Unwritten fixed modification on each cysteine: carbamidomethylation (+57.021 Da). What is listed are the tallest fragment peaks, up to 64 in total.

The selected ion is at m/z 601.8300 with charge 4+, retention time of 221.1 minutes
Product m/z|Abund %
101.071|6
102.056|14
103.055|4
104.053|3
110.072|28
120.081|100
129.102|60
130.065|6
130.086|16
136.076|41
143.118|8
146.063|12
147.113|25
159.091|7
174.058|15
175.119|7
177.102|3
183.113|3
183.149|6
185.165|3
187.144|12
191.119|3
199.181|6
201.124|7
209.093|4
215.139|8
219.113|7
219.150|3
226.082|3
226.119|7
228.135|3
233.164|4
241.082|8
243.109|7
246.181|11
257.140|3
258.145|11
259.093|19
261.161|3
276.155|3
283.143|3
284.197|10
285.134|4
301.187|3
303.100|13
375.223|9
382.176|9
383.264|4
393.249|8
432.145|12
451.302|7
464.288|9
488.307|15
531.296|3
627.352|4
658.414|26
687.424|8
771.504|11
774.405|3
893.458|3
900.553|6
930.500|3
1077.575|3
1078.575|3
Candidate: LNKLAFLNQFHFGVFYAFVK at M+1
How sure: 0.65
Not ruled out: LNKLAFLN[Deamidated]QFHFGVFYAFVK, probability 0.15; LNKLAFLNQ[Deamidated]FHFGVFYAFVK, probability 0.10
Species: Homo sapiens | Measured neutral mass: 2403.291 Da (M+1 peak)
Explained peaks (best match): 120.081 Imm-F, 129.102 y1-H2O, 136.076 Imm-Y, 110.072 Imm-H, 147.113 y1, 130.086 y1-NH3, 246.181 y2, 382.176 int FYA, 464.288 y4, 687.424 b6, 393.249 y3, 451.302 b4-H2O, 101.071 Imm-Q, 627.352 y5, 930.500 y8, 774.405 y6, 228.135 b2, 1078.575 y9 iso1, 1077.575 y9

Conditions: Species: Homo sapiens. Experimental condition: material: primary fibroblasts; treatment: interleukin 1-beta; extract: cytoplasmic fraction; method: Q Exactive, data-dependent, label-free. Proteins were digested with trypsin. Fragmentation = HCD.